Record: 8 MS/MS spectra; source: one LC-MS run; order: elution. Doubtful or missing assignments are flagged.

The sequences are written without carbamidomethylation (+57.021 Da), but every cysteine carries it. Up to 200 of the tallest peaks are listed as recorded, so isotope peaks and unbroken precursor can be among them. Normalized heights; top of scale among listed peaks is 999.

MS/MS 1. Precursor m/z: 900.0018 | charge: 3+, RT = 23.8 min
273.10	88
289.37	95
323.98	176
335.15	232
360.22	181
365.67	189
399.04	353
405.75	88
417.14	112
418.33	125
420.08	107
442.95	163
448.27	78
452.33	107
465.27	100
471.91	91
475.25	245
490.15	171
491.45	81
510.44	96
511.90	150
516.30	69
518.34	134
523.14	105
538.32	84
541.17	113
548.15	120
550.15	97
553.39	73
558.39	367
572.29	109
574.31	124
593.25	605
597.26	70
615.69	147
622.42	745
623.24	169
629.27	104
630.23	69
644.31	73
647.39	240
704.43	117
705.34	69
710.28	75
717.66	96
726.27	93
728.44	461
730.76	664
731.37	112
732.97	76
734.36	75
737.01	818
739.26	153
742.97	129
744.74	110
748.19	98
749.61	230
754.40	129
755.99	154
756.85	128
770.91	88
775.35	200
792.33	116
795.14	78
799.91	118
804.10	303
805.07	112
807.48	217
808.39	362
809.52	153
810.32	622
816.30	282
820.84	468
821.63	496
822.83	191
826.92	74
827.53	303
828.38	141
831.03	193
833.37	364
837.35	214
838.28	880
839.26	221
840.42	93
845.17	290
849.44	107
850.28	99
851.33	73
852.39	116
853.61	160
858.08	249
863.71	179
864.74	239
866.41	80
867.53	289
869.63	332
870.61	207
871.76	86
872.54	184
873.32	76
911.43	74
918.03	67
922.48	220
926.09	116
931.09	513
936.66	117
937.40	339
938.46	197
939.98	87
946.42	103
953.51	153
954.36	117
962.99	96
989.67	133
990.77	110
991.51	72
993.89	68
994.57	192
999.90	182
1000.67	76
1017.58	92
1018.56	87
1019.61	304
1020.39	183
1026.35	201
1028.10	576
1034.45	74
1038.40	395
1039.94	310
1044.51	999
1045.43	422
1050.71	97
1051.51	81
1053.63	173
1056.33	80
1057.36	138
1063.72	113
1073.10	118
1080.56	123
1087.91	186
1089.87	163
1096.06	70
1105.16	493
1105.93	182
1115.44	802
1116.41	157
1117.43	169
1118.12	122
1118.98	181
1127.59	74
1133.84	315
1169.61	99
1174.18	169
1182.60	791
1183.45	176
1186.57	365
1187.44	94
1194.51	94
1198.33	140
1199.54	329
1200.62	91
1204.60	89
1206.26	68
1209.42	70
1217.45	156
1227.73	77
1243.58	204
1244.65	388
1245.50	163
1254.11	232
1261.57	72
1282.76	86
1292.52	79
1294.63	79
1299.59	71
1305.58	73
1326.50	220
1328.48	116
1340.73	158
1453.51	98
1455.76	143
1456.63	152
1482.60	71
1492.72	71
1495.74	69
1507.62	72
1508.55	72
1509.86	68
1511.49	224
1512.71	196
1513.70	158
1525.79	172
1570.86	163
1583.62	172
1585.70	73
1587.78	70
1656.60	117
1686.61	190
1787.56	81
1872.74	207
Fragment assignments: no assignments
Rank 1: no peptide assigned
Neutral mass: 2696.984 Da

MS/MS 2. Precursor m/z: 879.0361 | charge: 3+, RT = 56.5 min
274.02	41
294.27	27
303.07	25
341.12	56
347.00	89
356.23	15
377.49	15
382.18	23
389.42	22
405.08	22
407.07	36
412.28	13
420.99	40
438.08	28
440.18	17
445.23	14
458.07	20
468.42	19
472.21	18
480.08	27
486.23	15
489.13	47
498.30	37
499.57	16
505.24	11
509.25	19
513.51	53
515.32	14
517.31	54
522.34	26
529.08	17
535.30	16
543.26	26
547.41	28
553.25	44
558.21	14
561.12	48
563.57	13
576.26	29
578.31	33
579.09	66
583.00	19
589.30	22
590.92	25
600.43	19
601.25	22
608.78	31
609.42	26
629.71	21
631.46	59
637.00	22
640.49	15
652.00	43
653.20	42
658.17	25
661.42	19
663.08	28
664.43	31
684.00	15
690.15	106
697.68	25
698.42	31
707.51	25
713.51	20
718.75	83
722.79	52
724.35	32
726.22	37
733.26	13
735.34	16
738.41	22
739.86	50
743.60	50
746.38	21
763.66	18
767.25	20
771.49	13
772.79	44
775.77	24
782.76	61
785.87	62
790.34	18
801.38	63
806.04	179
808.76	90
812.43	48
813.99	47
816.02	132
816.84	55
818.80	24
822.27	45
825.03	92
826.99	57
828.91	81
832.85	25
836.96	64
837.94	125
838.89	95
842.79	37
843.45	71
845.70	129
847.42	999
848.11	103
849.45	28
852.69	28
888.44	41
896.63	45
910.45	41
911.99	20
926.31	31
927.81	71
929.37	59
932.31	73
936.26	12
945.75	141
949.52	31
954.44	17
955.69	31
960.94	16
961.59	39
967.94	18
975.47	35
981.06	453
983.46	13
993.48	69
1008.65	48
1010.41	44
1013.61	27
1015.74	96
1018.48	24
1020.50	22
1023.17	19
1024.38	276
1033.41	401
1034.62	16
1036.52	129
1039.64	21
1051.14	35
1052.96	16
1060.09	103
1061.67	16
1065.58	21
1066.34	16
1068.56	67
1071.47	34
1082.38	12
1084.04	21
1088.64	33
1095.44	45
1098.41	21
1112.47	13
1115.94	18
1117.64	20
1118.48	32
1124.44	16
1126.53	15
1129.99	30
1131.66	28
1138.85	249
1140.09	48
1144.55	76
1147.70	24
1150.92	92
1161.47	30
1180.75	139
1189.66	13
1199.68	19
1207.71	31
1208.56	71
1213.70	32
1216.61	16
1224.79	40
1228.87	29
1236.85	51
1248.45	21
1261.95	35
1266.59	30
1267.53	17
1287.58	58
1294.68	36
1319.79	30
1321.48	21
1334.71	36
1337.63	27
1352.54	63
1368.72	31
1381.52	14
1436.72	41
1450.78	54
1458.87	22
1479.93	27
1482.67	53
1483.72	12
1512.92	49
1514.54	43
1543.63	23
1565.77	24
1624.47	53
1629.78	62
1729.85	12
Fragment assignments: y15(2+) (847.42); y18(2+) (981.06); y19(2+) (1024.38); y22(2+) (1138.85); y23-H2O(2+) (1180.75); y11(2+) (690.15); y20(2+) (1060.09); y19-H2O(2+) or y19-NH3(2+) (1015.74); y12(2+) (718.75); b10 (843.45); b6 (517.31); y6 (726.22)
Rank 1: GISTSAASPAVGTVGM(+31.99)DMDEDDDFSK
Certainty: very weak
Could also be: GISTSAASPAVGTVGMDM(+31.99)DEDDDFSK - very weak
Too few site-determining ions to place the modification firmly.
Neutral mass: 2634.086 Da

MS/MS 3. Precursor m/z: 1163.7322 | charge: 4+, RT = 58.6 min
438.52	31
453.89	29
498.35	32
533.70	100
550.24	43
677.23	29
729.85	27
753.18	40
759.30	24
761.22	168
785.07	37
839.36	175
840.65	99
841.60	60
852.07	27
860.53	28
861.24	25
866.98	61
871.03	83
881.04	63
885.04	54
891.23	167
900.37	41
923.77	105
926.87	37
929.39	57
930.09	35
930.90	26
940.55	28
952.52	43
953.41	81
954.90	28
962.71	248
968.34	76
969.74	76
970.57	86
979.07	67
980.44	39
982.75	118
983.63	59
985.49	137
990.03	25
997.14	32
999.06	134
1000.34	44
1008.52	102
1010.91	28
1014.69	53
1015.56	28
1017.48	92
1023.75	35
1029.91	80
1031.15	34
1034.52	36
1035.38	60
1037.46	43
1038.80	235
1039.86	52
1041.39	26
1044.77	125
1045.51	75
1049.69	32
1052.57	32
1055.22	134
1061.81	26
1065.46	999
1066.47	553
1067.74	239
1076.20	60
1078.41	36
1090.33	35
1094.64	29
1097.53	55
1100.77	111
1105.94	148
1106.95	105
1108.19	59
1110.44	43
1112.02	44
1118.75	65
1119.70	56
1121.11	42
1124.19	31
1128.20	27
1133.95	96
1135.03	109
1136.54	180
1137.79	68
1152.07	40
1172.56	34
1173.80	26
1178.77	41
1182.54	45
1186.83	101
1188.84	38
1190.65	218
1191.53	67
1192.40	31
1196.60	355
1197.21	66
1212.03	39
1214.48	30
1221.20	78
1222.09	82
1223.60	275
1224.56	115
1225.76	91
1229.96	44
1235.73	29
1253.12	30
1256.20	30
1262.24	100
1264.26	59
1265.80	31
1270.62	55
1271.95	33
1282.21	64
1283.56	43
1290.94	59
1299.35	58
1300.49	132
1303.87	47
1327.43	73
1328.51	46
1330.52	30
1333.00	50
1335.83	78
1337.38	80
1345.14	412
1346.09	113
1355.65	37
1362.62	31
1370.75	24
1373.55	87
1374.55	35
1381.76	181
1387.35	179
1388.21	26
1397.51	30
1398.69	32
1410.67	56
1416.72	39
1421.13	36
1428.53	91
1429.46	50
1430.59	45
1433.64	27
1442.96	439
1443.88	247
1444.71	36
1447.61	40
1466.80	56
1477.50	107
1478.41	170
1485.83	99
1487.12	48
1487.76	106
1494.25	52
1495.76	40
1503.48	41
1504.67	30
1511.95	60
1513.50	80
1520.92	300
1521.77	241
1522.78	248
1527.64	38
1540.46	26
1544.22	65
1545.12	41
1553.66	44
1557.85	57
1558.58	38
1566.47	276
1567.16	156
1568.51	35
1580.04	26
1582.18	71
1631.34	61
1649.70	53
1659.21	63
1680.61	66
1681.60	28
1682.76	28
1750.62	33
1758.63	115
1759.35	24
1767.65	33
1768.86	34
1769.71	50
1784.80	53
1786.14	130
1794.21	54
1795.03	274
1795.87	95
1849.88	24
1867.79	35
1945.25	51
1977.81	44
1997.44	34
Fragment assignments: y9 (1065.46); y9 isotope (1066.47); b24(2+) (1442.96); b31(3+) (1196.60); y14 (1520.92); b26(2+) (1566.47); y11 (1223.60); y14 isotope (1521.77); y10 (1136.54); y7 (839.36); y20(2+) or b28(3+) (1105.94); b17(2+) (1055.22); b26(3+) (1044.77); y18(2+) (982.75); b30(2+) (1758.63); y11 isotope (1224.56); b18(2+) (1135.03); y37(3+) (1428.53); b4-H2O (498.35)
Rank 1: RPDFCPLQCPAHSHYELCGDSCPVSCPSLSAPEGCESACR isolated at M+1
Certainty: weak
Could also be: RPDFCPLQ(+0.98)CPAHSHYELCGDSCPVSCPSLSAPEGCESACR - very weak
Protein match: IgGFc-binding protein (FCGBP, Q9Y6R7) | Neutral mass: 4650.900 Da (M+1 peak)

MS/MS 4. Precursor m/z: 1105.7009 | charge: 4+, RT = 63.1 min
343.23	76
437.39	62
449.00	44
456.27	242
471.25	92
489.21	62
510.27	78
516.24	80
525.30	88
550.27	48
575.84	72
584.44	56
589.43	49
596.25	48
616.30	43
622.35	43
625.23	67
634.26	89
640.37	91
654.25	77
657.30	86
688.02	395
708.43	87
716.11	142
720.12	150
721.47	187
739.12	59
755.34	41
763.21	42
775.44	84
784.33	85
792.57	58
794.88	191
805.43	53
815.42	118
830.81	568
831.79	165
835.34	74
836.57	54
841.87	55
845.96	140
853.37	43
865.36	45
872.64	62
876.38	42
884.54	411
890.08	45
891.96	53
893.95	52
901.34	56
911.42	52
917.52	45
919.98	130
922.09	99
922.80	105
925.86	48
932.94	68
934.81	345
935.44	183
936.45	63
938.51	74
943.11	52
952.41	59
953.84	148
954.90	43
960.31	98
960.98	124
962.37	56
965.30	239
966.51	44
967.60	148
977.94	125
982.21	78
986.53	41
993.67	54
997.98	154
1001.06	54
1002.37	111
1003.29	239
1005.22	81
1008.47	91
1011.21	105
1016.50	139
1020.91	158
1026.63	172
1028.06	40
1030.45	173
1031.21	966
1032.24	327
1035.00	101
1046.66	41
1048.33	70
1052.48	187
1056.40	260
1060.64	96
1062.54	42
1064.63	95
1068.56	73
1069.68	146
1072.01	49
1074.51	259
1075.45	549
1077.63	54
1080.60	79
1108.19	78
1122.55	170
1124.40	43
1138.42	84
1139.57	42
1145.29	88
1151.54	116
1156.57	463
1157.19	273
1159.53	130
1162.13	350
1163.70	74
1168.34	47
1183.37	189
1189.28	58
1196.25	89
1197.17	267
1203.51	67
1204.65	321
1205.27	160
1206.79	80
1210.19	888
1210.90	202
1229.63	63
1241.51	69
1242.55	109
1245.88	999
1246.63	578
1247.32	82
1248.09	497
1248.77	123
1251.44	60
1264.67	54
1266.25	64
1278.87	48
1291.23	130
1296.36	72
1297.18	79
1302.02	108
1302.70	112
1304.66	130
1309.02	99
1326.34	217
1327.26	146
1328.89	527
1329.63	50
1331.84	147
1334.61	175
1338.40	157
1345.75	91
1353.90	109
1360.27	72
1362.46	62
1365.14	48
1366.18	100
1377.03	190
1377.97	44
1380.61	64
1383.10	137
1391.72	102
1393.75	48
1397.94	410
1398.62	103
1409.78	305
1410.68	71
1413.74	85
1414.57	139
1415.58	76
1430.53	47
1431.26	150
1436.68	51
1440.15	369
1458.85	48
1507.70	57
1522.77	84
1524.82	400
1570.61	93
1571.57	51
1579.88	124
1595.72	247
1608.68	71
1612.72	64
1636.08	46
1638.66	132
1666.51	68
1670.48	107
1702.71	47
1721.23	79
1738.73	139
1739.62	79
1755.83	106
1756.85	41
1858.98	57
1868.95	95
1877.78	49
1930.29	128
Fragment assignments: y22(2+) (1245.88); y18(2+) (1031.21); y31(3+) (1210.19); y22(3+) (830.81); y28(3+) (1075.45); y30(3+) (1156.57); y23(3+) (884.54); y36(3+) (1397.94); y21(2+) (1197.17); y27(3+) (1056.40); y24(2+) (1383.10); b14-NH3 (1638.66); y13 (1579.88); b27(2+) (1570.61); y11(2+) (640.37); b5 (516.24); b30(2+) (1721.23); y3-H2O (343.23); b8 (952.41)
Rank 1: LDDGDYLCEDGCQNNCPACTPGQAQHYEGDRLCGMLTK isolated at M+1
Certainty: very weak
Could also be: LDDGDYLCEDGCQNNCPACTPGQ(+0.98)AQHYEGDRLCGMLTK - very weak; LDDGDYLCEDGCQNNCPACTPGQAQ(+0.98)HYEGDRLCGMLTK - very weak; LDDGDYLCEDGCQNN(+0.98)CPACTPGQAQHYEGDRLCGMLTK - very weak
Neutral mass: 4418.774 Da (M+1 peak)

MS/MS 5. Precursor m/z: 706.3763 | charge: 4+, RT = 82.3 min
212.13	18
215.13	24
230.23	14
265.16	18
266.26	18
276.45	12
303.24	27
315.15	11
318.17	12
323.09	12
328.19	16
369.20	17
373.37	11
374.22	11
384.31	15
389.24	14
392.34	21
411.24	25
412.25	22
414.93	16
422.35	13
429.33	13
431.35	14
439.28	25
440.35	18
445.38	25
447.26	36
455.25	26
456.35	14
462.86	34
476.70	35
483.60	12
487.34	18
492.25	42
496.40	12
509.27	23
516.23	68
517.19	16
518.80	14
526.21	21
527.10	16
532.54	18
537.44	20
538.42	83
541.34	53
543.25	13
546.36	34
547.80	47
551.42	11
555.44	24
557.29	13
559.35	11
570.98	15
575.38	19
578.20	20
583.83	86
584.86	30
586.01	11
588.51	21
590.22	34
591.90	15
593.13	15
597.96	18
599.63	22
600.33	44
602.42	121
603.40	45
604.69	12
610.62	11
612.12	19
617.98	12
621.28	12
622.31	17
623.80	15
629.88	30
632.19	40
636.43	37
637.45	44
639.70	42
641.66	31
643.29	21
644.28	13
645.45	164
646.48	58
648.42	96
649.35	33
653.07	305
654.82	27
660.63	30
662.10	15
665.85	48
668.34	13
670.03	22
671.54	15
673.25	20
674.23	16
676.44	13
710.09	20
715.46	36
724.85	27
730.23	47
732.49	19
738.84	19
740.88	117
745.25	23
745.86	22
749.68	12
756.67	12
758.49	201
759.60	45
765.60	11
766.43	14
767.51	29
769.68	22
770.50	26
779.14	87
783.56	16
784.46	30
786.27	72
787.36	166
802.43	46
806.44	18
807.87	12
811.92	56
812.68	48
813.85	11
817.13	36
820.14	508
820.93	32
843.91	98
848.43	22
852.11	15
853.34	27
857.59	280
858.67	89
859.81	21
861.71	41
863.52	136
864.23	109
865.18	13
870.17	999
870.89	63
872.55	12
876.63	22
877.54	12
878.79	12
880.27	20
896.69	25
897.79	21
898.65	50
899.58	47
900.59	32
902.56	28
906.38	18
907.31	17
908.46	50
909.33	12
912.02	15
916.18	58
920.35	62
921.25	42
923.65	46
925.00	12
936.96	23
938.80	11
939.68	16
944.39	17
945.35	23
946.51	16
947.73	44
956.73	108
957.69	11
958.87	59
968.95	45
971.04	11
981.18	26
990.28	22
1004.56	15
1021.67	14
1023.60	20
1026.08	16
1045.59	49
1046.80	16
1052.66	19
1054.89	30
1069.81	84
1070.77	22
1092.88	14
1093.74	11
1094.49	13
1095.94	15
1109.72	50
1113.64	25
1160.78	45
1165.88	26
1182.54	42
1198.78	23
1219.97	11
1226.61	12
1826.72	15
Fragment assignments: no assignments
Rank 1: no confident match
Neutral mass: 2821.476 Da

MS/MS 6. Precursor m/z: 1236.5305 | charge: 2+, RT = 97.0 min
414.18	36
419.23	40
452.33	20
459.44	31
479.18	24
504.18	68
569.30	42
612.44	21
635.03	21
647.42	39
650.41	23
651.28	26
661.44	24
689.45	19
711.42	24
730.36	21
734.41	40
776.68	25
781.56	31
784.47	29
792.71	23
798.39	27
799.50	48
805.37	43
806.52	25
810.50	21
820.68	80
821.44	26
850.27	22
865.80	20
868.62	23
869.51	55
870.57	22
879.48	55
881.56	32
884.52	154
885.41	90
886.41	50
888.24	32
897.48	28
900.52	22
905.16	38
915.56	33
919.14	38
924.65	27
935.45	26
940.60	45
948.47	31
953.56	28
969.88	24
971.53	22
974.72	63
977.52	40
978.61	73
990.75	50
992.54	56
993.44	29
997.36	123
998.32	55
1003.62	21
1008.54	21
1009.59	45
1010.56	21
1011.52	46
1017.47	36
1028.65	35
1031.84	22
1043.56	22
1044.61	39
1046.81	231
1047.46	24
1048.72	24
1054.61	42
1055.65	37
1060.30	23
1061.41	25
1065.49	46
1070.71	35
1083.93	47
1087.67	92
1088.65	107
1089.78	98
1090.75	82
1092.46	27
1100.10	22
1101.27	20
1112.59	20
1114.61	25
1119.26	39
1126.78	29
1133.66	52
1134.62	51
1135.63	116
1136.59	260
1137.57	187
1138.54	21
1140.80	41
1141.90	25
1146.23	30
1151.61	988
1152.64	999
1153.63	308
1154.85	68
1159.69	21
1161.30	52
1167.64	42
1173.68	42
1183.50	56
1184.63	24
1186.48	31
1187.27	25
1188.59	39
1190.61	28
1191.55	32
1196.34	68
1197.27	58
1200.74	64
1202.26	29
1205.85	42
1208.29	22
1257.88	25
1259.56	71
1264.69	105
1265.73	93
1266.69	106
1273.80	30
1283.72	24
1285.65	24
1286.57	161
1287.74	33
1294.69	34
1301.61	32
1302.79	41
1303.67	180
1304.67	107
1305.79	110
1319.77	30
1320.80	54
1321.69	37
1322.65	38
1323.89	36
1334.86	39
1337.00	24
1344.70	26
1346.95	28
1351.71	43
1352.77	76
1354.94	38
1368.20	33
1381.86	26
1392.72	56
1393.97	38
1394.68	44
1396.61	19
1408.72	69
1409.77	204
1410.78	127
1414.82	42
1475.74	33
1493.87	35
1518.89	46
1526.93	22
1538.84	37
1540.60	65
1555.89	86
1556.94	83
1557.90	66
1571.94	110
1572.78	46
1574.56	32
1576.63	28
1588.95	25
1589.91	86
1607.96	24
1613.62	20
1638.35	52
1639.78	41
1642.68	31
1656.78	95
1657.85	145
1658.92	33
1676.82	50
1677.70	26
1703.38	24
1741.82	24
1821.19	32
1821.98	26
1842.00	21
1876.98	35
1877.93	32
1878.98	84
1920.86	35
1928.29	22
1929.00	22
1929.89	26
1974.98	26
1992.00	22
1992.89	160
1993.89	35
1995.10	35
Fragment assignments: y10 (1151.61); b12-H2O (1303.67); y7 (884.52); b16-H2O (1657.85); y8 (997.36); b15-NH3 (1571.94); y11 (1264.69); y15 (1656.78); y11 isotope (1265.73); y7 isotope (885.41); y14 (1555.89); y14 isotope (1556.94); y13 (1408.72); y8 isotope (998.32); b7-NH3 (799.50); b15-NH3 isotope (1572.78); y12 (1351.71); y9 (1054.61); y3 (419.23); y17 (1876.98); b14 (1475.74); b11-NH3 (1191.55); y17 isotope (1877.93); b11-H2O (1190.61); b7-H2O (798.39); b15 (1588.95); b9-NH3 (1047.46); y5 (650.41); b8-NH3 (900.52); y18 (1992.00)
Rank 1: MYSVN(+0.98)GYTFGSLPGLSM(+15.99)CAEDR
Certainty: weak
Could also be: none
Neutral mass: 2471.046 Da

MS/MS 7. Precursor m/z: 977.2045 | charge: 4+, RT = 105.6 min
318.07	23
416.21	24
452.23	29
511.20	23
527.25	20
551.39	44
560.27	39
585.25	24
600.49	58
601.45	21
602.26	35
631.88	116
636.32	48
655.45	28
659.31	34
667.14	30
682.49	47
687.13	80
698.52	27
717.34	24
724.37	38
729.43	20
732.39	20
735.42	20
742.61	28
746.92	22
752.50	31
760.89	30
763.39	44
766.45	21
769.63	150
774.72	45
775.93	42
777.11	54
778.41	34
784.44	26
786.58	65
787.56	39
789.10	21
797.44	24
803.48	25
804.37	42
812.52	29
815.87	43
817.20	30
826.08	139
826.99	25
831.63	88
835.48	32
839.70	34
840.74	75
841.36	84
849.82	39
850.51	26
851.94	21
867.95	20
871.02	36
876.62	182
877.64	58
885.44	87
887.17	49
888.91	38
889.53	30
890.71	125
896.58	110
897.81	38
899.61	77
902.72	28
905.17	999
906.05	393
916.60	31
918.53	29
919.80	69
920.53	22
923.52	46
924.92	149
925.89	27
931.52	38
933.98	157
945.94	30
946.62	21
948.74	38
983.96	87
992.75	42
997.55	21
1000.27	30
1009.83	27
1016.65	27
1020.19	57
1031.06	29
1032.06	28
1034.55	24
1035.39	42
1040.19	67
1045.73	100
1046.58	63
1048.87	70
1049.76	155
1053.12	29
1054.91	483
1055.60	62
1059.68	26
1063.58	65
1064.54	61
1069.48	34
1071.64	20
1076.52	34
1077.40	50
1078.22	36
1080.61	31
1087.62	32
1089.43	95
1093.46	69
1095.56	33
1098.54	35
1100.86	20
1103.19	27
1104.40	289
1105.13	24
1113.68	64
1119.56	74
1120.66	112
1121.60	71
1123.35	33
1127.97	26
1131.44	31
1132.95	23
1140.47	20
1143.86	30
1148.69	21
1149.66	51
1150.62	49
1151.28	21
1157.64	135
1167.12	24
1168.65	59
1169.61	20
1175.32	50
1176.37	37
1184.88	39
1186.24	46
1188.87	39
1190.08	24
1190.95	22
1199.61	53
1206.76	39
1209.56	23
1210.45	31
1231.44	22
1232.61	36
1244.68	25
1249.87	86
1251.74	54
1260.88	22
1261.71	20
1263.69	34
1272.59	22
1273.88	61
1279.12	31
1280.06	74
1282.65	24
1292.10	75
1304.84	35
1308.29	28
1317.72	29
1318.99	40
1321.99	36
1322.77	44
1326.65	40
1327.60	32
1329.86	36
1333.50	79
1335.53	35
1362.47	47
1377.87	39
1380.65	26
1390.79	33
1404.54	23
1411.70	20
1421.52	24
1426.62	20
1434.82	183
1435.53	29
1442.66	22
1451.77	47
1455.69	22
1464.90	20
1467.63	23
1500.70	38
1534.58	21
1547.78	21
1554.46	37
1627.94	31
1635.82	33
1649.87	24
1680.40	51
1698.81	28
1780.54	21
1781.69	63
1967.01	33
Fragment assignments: y16(2+) (905.17); y18(2+) (1054.91); y19(2+) (1104.40); y15(2+) (876.62); y13(2+) (769.63); y14(2+) (826.08); y30(3+) (1157.64); y11(2+) (631.88); y18-H2O(2+) (1045.73); y21(2+) or b21-NH3(2+) (1249.87); y8 (923.52); b14 (1698.81); y3 (416.21); y6 (729.43)
Rank 1: QCFSSCHMPLTGYEVWLGTLFQNPQHGEPSLQR isolated at M+1
Certainty: strong
Could also be: none
Modifications: only the fixed ones | Share of listed intensity explained: 26% | Protein match: Hepatocyte growth factor-like protein (MST1, P26927) | Neutral mass: 3904.789 Da (M+1 peak) | Residues whose order the peaks leave open: Q1-F3, S4-E14, W16-L17, F21-Q22, N23-Q25, H26-G27, E28-S30, L31-R33

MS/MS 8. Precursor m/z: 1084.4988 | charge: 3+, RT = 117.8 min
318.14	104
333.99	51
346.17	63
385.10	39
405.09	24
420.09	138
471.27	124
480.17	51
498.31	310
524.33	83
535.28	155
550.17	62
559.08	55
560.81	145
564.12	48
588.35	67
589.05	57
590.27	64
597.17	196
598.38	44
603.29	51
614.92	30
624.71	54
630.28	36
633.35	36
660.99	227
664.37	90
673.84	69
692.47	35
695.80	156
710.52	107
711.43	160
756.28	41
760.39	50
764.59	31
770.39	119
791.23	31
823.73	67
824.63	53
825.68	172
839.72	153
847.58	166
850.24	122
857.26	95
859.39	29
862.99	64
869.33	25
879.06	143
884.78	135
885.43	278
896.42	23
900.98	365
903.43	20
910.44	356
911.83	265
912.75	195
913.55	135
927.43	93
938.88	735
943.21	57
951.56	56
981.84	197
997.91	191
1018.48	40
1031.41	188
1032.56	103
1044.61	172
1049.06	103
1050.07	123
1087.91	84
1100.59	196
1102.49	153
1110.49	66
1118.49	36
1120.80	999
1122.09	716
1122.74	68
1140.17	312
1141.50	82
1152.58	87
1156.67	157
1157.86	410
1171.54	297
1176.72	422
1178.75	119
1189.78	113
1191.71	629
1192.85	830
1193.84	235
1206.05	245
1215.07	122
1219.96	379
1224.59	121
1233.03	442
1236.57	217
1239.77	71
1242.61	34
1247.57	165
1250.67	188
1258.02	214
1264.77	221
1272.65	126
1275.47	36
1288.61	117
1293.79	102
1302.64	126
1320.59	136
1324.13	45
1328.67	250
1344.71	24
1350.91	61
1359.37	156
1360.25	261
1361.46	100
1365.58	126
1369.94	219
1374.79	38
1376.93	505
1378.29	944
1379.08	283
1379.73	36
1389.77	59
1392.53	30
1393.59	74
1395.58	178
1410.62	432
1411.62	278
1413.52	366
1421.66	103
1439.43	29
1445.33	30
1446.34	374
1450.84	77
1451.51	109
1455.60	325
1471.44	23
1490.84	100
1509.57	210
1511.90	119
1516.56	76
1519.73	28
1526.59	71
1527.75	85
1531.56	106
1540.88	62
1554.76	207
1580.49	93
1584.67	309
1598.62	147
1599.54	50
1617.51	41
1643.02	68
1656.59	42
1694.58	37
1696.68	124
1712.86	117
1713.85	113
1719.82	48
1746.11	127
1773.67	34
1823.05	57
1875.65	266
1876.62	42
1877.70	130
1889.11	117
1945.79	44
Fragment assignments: y10 (1120.80); y11 (1191.71); y13 (1376.93); b10 (1410.62); y20(2+) (1176.72); y8 (910.44); y4 (498.31); b19(2+) (1171.54); b10 isotope (1411.62); b14 (1875.65); b20-H2O(2+) (1206.05); b9 (1247.57); b12 (1598.62); b20(2+) (1215.07); y14(2+) (770.39); b13 (1712.86); b13 isotope (1713.85); y6 (710.52); b13(2+) (857.26); b10-NH3 (1393.59); b5-H2O (588.35); y7 (823.73); b3-H2O (346.17); b12 isotope (1599.54); b14 isotope (1876.62); b8 (1118.49); y6-H2O (692.47); b10-H2O (1392.53)
Rank 1: EYANQFM(+15.99)W(+31.99)EYSTNYGQAPLSLLVSYTK
Certainty: weak
Could also be: none
Neutral mass: 3250.475 Da

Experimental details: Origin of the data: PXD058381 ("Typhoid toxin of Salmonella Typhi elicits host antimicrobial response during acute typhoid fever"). Source organism: Homo sapiens. Plasma immunodepleted of 14 abundant proteins (MARS-14), acetone precipitated, S-Trap trypsin digestion; nanoLC (125 min gradient, C18) on Orbitrap Elite, label-free quantification with MaxQuant. Sample details: material: blood plasma, immunodepleted of 14 abundant proteins. Digest: trypsin. Tandem mass spectra were obtained on LTQ Orbitrap Elite by means of CID fragmentation. Low-resolution MS/MS; allow 0.5 m/z on fragment masses.